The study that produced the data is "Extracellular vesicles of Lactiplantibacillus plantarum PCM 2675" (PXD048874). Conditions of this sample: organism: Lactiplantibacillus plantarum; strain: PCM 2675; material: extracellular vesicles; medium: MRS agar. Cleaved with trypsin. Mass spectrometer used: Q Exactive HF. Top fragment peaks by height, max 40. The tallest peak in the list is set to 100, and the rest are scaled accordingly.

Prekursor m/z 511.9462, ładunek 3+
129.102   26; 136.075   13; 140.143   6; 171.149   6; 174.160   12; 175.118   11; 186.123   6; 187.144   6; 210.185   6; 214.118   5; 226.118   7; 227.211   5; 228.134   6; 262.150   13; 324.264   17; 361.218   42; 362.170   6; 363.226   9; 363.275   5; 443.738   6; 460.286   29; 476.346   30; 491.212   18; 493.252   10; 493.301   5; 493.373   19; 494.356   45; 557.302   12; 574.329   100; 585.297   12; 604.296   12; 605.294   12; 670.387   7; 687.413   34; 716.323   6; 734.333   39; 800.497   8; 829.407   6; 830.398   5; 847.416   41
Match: DKPTYEIINVVSR, confident, 98%
Molecular formula: C68H112N18O22 | Calculated mass: 1532.8199 Da | Precursor mass error: -2.0 ppm | Share of listed intensity explained: 66% | From protein: Foldase protein PrsA 2 (prsA2, Q88T16) | Location: 228-240 | Observed mass: 1532.817 Da
Assignments: 574.329 -> y(5), 361.218 -> y(3), 847.416 -> b(7), 734.333 -> b(6), 687.413 -> y(6), 460.286 -> y(4), 491.212 -> internal PTYE, 262.150 -> y(2), 136.075 -> immonium Y, 605.294 -> b(5), 557.302 -> y(5)-17, 604.296 -> internal PTYEI, 175.118 -> y(1), 800.497 -> y(7), 670.387 -> y(6)-17, 226.118 -> b(2)-18, 186.123 -> internal NV-28, 228.134 -> internal IN, 362.170 -> internal PTY, 829.407 -> b(7)-18, 716.323 -> b(6)-18, 830.398 -> b(7)-17, 214.118 -> internal NV